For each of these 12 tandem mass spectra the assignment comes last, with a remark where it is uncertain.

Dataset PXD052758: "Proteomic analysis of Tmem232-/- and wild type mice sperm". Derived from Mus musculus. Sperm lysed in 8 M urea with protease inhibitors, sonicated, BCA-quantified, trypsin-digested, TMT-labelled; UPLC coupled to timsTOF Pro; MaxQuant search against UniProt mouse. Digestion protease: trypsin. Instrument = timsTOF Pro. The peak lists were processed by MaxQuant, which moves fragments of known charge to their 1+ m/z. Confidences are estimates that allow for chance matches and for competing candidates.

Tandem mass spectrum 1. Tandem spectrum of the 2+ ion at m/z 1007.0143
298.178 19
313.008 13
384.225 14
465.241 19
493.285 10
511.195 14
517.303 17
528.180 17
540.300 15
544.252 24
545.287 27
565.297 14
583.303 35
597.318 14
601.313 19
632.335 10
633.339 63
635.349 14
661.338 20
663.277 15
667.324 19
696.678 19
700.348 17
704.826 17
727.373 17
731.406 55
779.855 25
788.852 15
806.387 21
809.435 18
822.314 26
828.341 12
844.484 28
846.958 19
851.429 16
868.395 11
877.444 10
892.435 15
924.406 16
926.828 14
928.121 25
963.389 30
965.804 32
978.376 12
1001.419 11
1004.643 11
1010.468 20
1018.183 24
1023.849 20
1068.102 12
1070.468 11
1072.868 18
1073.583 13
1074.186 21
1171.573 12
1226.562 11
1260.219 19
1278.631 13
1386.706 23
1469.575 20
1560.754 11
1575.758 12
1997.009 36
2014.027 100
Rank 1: QLAAGWGPC[Carbamidomethyl]EVLVSN[Deamidated]ALAR
ID confidence: 80%
Runners-up: another sequence or form [20%]
Assignments: 384.225: b(4); 632.335: y(6); 667.324: b(7)-NH3; 731.406: y(7); 844.484: y(8); 877.444: y(17)-H2O++; 924.406: b(9)-NH3; 1070.468: b(10); 1386.706: y(13)

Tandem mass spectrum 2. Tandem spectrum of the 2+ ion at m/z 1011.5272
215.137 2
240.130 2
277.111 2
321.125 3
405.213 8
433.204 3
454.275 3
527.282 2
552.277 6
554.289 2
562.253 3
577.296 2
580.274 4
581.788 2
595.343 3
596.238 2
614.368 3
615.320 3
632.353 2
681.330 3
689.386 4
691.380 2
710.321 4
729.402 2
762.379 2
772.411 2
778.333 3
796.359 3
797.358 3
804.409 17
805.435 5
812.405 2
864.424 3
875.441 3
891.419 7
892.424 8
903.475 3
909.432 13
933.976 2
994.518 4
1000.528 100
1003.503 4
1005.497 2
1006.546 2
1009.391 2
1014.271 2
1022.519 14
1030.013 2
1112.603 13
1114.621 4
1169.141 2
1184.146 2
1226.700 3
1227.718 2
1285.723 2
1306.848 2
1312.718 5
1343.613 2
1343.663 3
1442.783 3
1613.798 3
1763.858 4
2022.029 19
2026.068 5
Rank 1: FDGIFESLLPVN[Deamidated]GLLSGDK
ID confidence: 90%
Molecular formula: C93H144N20O30; Precursor mass error: +2.0 ppm; Stretches of unproven order: F1-I4, E6-S7, L14-K19
Assignments: 405.213: a(4); 433.204: b(4); 552.277: a(5); 580.274: b(5); 595.343: int(PVN[Deamidated]GLL); 632.353: y(6); 689.386: y(7); 778.333: b(7)-H2O; 796.359: b(7); 804.409: y(8); 891.419: b(8)-H2O; 892.424: b(8)-H2O iso1; 903.475: y(9); 909.432: b(8); 994.518: a(9); 1000.528: y(10); 1022.519: b(9); 1226.700: y(12); 1442.783: y(14); 2022.029: precursor

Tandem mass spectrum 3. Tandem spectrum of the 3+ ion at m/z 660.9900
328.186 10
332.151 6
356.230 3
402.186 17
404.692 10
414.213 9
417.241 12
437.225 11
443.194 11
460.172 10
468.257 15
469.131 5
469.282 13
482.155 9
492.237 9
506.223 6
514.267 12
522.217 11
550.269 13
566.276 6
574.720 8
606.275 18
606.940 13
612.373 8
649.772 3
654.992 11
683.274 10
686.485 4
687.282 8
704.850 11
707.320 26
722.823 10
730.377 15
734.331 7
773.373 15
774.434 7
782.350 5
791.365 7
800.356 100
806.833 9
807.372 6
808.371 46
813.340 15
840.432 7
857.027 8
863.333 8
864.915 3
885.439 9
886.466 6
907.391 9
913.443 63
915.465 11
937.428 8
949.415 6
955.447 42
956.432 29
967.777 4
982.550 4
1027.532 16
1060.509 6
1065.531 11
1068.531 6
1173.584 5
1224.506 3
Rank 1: YHLGN[Deamidated]DVILFTTDGASEK
ID confidence: 85%
Runners-up: another sequence or form [15%]
Molecular formula: C88H133N21O31; Precursor mass error: +0.3 ppm; Stretches of unproven order: Y1-L3, G4-V7, D13-K18
Assignments: 328.186: int(DVI); 404.692: y(8)++; 414.213: b(3); 606.275: y(6); 654.992: precursor-H2O+++; 683.274: b(6)-H2O; 707.320: y(7); 782.350: b(7)-H2O; 800.356: b(7); 808.371: y(8); 913.443: b(8); 937.428: y(9)-H2O; 955.447: y(9); 1068.531: y(10); 1173.584: b(10)

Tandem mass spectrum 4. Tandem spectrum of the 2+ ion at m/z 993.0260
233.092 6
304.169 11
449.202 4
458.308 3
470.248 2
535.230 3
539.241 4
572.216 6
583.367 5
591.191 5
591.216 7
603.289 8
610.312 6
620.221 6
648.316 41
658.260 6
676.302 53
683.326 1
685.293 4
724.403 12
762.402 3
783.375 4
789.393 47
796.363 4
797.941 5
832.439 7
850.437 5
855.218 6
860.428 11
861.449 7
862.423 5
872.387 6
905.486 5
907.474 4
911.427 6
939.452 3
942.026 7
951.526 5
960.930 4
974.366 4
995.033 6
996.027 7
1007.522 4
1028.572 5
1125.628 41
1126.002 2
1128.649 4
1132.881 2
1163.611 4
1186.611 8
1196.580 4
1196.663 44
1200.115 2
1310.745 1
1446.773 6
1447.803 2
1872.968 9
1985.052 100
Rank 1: LDYFHIAPAPLTSVLGDR
ID confidence: 60%
Runners-up: another sequence or form [40%]
Assignments: 648.316: a(5); 676.302: b(5); 789.393: b(6); 832.439: a(7); 860.428: b(7); 1028.572: y(10); 1125.628: y(11); 1196.663: y(12); 1985.052: precursor

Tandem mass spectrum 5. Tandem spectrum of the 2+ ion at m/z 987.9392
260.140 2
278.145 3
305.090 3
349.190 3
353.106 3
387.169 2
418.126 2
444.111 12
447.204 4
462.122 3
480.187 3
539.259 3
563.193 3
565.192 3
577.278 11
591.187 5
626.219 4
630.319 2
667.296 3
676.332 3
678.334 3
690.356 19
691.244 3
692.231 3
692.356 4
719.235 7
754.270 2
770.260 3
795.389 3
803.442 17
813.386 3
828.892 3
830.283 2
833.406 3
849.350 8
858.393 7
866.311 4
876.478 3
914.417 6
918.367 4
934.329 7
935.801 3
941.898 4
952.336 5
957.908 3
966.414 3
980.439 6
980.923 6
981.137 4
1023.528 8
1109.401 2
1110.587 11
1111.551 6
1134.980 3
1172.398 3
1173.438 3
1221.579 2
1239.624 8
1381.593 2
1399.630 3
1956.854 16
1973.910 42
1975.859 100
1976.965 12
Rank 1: EN[Deamidated]GC[Carbamidomethyl]FQQSGYLLNNAMK
ID confidence: 80%
Runners-up: another sequence or form [20%]
Assignments: 260.140: y(2)-H2O; 349.190: y(3); 444.111: b(4)-H2O; 462.122: b(4); 577.278: y(5); 591.187: b(5)-H2O; 690.356: y(6); 719.235: b(6)-H2O; 803.442: y(7); 914.417: y(16)-H2O++; 934.329: b(8)-H2O; 952.336: b(8); 1023.528: y(9); 1221.579: y(11)-NH3; 1381.593: b(12)-NH3

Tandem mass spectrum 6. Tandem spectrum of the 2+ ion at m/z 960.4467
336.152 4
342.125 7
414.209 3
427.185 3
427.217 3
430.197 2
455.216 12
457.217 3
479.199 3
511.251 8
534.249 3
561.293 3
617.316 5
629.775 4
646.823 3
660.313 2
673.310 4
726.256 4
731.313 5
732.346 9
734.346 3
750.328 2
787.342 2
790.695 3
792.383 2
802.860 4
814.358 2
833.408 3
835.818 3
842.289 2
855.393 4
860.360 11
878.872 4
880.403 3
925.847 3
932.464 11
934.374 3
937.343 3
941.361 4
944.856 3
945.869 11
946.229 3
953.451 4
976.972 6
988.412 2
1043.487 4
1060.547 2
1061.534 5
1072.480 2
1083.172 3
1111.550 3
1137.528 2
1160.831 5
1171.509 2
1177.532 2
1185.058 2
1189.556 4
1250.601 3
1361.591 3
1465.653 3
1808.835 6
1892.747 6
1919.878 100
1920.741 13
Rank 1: VEWQMGEQADGKDSIAR
ID confidence: 65%
Runners-up: another sequence or form [35%]
Assignments: 561.293: y(5); 731.313: b(6); 860.360: b(7); 932.464: y(9); 988.412: b(8); 1043.487: y(10)-NH3; 1060.547: y(10); 1189.556: y(11); 1919.878: precursor

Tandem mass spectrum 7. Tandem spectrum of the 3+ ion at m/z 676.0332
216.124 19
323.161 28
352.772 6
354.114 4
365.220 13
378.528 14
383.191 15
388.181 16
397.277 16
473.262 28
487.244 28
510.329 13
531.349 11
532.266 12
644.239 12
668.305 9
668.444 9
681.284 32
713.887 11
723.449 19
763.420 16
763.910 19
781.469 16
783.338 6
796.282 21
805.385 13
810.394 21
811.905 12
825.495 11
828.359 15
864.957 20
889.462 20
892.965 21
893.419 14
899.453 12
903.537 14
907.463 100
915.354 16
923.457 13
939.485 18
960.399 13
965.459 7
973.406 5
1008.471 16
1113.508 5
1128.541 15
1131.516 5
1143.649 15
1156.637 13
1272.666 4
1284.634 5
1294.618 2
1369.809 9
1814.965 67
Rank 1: IVSSNVGVDDFGLGILLASK and a sodium ion in place of a proton (+21.982 Da), position not fixed by the fragments
ID confidence: 40%
Runners-up: another sequence or form [60%]
Assignments: 531.349: y(5); 713.887: y(14)++; 763.420: y(15)++; 893.419: b(9); 907.463: y(18)++; 1008.471: b(10)

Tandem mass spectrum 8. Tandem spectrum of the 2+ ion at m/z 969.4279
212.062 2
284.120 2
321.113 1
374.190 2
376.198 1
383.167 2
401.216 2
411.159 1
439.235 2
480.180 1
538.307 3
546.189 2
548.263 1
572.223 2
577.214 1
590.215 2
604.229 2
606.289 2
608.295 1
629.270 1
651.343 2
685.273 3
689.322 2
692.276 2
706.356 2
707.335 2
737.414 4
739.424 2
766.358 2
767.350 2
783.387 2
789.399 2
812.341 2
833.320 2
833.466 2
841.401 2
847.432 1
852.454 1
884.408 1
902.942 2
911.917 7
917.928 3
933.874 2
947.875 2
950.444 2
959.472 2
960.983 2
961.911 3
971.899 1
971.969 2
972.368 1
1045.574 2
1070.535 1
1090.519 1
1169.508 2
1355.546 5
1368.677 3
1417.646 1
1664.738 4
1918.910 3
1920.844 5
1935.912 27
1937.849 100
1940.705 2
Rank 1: no peptide assigned

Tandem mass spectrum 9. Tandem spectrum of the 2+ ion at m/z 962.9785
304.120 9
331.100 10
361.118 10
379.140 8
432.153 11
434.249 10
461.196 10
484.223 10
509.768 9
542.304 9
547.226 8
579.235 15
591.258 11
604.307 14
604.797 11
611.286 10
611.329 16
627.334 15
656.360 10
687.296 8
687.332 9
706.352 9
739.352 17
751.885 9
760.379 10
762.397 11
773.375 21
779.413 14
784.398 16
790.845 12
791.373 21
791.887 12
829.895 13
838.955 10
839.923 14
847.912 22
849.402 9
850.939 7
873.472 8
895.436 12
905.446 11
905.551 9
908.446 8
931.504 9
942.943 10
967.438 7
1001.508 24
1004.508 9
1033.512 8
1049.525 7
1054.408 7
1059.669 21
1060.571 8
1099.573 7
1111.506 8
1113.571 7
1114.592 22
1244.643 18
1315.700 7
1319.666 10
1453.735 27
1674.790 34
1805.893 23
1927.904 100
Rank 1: LKQC[Carbamidomethyl]SSSPLLEAC[Carbamidomethyl]AFLT
ID confidence: 90%
Molecular formula: C83H137N21O27S2; Precursor mass error: -0.5 ppm; Stretches of unproven order: L1-S7, P8-L9, E11-A12, C13-A14, F15-L16
Assignments: 611.286: y(5); 773.375: b(14)++; 791.373: b(7); 1001.508: b(9); 1114.592: b(10); 1674.790: b(15)-H2O; 1805.893: b(16)

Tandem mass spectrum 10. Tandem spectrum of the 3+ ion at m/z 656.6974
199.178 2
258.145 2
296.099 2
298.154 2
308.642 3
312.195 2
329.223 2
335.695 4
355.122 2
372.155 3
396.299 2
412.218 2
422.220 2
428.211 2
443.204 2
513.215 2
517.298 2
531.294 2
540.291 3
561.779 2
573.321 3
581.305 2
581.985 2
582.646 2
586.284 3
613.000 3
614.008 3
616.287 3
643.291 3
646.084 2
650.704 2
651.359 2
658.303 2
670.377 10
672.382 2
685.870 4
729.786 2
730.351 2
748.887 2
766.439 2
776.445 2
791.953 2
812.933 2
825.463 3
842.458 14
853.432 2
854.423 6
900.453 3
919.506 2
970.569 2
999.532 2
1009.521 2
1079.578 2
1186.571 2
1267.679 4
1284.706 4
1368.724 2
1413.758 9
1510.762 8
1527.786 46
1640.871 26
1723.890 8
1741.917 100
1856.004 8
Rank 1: LITINQ[Deamidated]QWKPVEELQK
ID confidence: 60%
Runners-up: LITIN[Deamidated]QQWKPVEELQK [30%]; LITINQQ[Deamidated]WKPVEELQK [5%]
Too few site-determining ions to place the modification firmly.
Assignments, taking the likeliest candidate: 199.178: a(2); 258.145: y(2)-NH3; 372.155: int(NQ[Deamidated]Q); 517.298: y(4); 540.291: int(QWKP); 650.704: precursor-H2O+++; 842.458: y(7); 919.506: y(15)-NH3++; 970.569: y(8); 1267.679: y(10)-NH3; 1284.706: y(10); 1413.758: y(11); 1510.762: y(12)-NH3; 1527.786: y(12); 1640.871: y(13); 1723.890: y(14)-H2O; 1741.917: y(14)

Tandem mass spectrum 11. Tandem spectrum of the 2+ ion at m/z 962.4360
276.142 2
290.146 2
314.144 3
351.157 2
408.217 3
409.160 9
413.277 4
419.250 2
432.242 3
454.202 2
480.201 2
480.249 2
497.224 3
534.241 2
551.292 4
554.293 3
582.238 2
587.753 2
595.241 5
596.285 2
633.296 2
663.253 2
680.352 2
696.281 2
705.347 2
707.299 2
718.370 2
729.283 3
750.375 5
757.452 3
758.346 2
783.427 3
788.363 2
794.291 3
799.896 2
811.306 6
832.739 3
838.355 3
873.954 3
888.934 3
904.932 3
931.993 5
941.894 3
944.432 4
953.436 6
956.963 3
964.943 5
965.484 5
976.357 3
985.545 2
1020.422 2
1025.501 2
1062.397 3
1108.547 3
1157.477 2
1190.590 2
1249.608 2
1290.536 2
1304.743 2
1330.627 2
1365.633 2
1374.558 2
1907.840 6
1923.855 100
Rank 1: [Delta:H(2)C(2)]-HMNADTDYSIAEAAFNK
ID confidence: 85%
Runners-up: another sequence or form [15%]
Precursor mass error: +5.5 ppm; Stretches of unproven order: H1-N3, Y8-S9, A11-E12, F15-K17
Assignments: 408.217: y(3); 409.160: b(3); 432.242: y(8)++; 480.201: b(4); 587.753: b(10)++; 595.241: b(5); 696.281: b(6); 750.375: y(7); 758.346: y(14)++; 794.291: b(7)-NH3; 811.306: b(7); 953.436: precursor-H2O++; 1157.477: b(10)-NH3; 1374.558: b(12); 1923.855: precursor

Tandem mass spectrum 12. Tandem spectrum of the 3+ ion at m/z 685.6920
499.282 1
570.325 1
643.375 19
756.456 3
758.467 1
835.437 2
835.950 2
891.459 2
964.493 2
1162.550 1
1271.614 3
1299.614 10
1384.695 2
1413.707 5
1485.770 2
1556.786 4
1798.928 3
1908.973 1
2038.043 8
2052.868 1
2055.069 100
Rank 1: KEQLAQAMFDHIPVGVGSK
ID confidence: 90%
Molecular formula: C91H147N25O27S; Precursor mass error: -3.8 ppm; Stretches of unproven order: K1-Q3, Q6-D10, P13-S18
Assignments: 499.282: b(4); 570.325: b(5); 643.375: y(7); 756.456: y(8); 835.437: y(16)++; 1162.550: b(10); 1271.614: a(11); 1299.614: b(11); 1485.770: y(14); 1556.786: y(15); 1908.973: b(18); 2055.069: precursor